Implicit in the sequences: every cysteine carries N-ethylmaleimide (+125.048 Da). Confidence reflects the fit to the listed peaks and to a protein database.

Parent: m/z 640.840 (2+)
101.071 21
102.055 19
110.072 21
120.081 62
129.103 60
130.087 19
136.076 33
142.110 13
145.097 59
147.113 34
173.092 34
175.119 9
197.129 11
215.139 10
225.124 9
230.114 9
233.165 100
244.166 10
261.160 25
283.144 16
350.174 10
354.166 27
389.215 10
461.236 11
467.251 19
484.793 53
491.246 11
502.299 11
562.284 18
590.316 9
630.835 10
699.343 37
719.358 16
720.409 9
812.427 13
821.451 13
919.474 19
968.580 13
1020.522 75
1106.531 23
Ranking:
* FITSLEVNTEK - almost certain, 99%
Modifications: none
Formula: C57H93N13O20
Theoretical neutral mass: 1279.6660 Da
Explained intensity: 46%
Backbone bonds with an ion: 6 of 10
Source protein: Mushroom body defect, isoform H (mud, Q8IR55)
Organism: Drosophila melanogaster
Identified fragments:
101.071 21 ?
102.055 19 Imm-E
110.072 21 ?
120.081 62 Imm-F
129.103 60 y1-H2O
130.087 19 y1-NH3
136.076 33 ?
142.110 13 ?
145.097 59 ?
147.113 34 y1
173.092 34 ?
175.119 9 ?
197.129 11 ?
215.139 10 ?
225.124 9 ?
230.114 9 ?
233.165 100 a2
244.166 10 ?
261.160 25 b2
283.144 16 ?
350.174 10 ?
354.166 27 ?
389.215 10 ?
461.236 11 ?
467.251 19 ?
484.793 53 ?
491.246 11 y4
502.299 11 ?
562.284 18 ?
590.316 9 y5
630.835 10 ?
699.343 37 ?
719.358 16 y6
720.409 9 ?
812.427 13 ?
821.451 13 ?
919.474 19 y8
968.580 13 ?
1020.522 75 y9
1106.531 23 ?

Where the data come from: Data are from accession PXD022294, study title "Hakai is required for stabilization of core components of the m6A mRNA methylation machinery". Species sampled: Drosophila melanogaster. Conditions of this sample: strain: S2R+; material: cells; genotype: control knockdown (lacZ dsRNA). The digestion used trypsin. Run on Q Exactive Plus, fragmented with HCD.